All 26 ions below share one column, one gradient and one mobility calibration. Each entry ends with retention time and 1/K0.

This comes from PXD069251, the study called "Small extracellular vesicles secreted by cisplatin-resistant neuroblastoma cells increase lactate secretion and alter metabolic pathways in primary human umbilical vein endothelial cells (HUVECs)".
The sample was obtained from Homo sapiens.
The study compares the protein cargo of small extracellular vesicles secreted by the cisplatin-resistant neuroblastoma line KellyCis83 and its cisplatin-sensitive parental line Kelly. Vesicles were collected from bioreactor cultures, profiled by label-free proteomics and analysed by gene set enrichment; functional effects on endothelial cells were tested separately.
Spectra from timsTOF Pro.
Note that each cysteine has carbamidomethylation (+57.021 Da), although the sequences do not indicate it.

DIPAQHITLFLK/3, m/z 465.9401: 40.1 min, 1/K0 0.815
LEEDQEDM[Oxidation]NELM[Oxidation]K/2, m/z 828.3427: 15.1 min, 1/K0 1.022
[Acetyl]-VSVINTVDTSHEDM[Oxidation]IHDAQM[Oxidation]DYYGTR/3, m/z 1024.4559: 35.9 min, 1/K0 1.075
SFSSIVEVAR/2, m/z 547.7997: 30.3 min, 1/K0 0.849
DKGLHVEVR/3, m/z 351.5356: 11.3 min, 1/K0 0.721
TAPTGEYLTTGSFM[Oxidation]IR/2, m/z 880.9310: 36.0 min, 1/K0 1.074
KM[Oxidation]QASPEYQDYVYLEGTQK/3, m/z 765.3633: 27.5 min, 1/K0 0.985
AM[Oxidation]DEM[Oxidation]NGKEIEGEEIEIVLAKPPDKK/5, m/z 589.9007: 29.4 min, 1/K0 0.830
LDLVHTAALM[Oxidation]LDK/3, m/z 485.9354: 35.5 min, 1/K0 0.768
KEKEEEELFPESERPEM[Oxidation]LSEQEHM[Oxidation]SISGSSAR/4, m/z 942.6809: 23.1 min, 1/K0 1.074
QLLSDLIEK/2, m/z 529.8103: 35.6 min, 1/K0 0.878
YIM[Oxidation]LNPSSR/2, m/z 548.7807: 19.6 min, 1/K0 0.867
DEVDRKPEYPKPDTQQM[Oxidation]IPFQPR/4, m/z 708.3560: 24.4 min, 1/K0 0.930
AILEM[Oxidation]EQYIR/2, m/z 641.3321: 27.0 min, 1/K0 0.951
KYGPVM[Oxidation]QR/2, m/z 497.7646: 9.0 min, 1/K0 0.823
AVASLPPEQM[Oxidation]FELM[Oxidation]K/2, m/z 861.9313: 33.4 min, 1/K0 1.069
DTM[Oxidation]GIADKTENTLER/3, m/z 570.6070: 19.3 min, 1/K0 0.795
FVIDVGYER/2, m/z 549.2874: 33.0 min, 1/K0 0.870
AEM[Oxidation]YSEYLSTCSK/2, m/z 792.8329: 22.9 min, 1/K0 1.016
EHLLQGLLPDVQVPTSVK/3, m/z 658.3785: 44.8 min, 1/K0 0.915
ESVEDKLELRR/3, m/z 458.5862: 17.4 min, 1/K0 0.749
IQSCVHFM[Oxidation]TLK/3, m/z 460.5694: 20.6 min, 1/K0 0.816
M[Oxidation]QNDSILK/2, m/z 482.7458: 13.3 min, 1/K0 0.830
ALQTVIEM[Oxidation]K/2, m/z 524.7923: 19.6 min, 1/K0 0.859
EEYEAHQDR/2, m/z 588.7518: 8.8 min, 1/K0 0.859
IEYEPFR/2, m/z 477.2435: 25.2 min, 1/K0 0.846